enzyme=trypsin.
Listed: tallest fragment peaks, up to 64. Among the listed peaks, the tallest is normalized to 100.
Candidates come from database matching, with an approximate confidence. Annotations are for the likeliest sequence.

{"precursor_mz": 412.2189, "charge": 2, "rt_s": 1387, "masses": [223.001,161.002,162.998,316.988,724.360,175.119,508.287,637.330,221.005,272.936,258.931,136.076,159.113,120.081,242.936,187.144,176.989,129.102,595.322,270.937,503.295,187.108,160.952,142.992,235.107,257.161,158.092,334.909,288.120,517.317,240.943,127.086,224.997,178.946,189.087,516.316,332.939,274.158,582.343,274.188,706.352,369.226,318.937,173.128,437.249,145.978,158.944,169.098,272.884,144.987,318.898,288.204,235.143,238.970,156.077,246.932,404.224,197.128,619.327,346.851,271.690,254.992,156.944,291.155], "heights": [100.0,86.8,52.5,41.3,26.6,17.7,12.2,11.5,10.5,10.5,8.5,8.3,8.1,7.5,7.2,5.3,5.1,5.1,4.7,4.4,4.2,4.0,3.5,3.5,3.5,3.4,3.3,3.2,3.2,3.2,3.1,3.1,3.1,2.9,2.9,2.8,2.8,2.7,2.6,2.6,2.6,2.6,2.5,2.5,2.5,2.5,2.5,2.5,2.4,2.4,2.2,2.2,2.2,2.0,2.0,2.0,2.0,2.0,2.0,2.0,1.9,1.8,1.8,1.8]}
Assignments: 175.119 y1+; 274.188 y2+; 437.249 y3+; 508.287 y4+; 637.330 y5+; 724.360 y6+; 187.108 b2+; 158.092 y1-NH3+; 257.161 y2-NH3+; 619.327 y5-H2O+; 706.352 y6-H2O+; 169.098 b2-H2O+; 159.113 a2+; 136.076 imm Y
Possible sequences:
1. VSEAYVR: confident
Precursor error: -0.4 ppm
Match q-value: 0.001
Protein match: E3 ubiquitin protein ligase (PTSG_08310, F2UJB9)
Protein positions: 192-198
Neutral mass: 822.423 Da
Order not fixed by the main ion series: none